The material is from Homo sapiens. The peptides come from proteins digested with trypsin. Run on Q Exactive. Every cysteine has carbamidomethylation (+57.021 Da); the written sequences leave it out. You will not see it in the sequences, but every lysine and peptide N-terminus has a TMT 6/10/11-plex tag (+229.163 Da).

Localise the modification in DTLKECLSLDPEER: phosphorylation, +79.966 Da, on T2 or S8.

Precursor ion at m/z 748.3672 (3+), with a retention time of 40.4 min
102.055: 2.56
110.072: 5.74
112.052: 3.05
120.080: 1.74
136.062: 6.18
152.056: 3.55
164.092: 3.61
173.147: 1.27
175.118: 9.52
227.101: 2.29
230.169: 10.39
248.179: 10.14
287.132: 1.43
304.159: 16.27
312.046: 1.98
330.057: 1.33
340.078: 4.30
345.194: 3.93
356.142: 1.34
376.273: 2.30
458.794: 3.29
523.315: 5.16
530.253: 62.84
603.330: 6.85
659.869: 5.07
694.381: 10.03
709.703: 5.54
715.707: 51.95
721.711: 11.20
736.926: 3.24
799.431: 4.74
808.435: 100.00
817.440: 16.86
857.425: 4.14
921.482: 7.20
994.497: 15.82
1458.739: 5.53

S8 bears the modification, and the peptide is DTLKECLS[+79.9663]LDPEER. Modification at S8 explains b5^2+ at 523.315, b6^2+ at 603.330 and b7^2+ at 659.869; modification at T2 does not.

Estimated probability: 0.99
Peak assignments: 102.06 imm(E), 175.12 y1, 227.10 internal PE, 230.17 tag ion, 287.13 y2-NH3, 304.16 y2, 345.19 b1, 356.14 internal PEE, 458.79 b4^2+, 523.32 b5^2+, 530.25 y4, 603.33 b6^2+, 659.87 b7^2+, 694.38 b8-H3PO4^2+, 715.71 precursor-H3PO4^3+, 808.44 b10-H3PO4^2+, 857.43 b10^2+, 921.48 b12-H3PO4^2+